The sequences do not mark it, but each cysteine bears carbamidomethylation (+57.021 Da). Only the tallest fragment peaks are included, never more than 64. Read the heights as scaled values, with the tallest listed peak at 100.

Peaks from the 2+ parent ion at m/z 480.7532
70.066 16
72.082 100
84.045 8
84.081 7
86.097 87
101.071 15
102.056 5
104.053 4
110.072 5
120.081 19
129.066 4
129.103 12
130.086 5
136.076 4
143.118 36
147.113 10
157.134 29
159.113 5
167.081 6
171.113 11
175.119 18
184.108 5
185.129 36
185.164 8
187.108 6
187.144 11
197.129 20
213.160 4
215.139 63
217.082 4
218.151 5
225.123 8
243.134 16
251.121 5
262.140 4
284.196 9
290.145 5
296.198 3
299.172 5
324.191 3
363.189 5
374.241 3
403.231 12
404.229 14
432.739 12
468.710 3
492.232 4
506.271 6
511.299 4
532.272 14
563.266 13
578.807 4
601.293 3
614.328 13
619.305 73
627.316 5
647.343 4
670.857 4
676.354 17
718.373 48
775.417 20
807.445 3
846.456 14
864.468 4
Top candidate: EIVSELDR (confidence 99%)
Modifications: none
Formula: C40H69N11O16
Calculated mass: 959.4924 Da
Measured neutral mass: 959.492 Da
Peak annotations:
m/z 72.082: immonium V
m/z 84.045: immonium E-H2O
m/z 86.097: immonium L/I
m/z 102.056: a1
m/z 159.113: internal VS-CO
m/z 175.119: y1
m/z 185.164: internal IV-CO
m/z 187.108: internal VS
m/z 213.160: internal IV
m/z 215.139: a2
m/z 217.082: internal SE
m/z 225.123: b2-H2O
m/z 243.134: b2
m/z 290.145: y2
m/z 324.191: b3-H2O
m/z 403.231: y3
m/z 532.272: y4
m/z 601.293: y5-H2O
m/z 619.305: y5
m/z 718.373: y6
Another precursor seems to contribute: IAVLAETDK/2 at m/z 480.27, with y1 147.113, b2 185.129, y2 262.140, b3 284.196, y3 363.189, y4 492.232, y5 563.266, y6 676.354, y7 775.417, y8 846.456

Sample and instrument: Derived from Methylocystis hydrogenophila. The protease here was trypsin. Instrument | Q Exactive.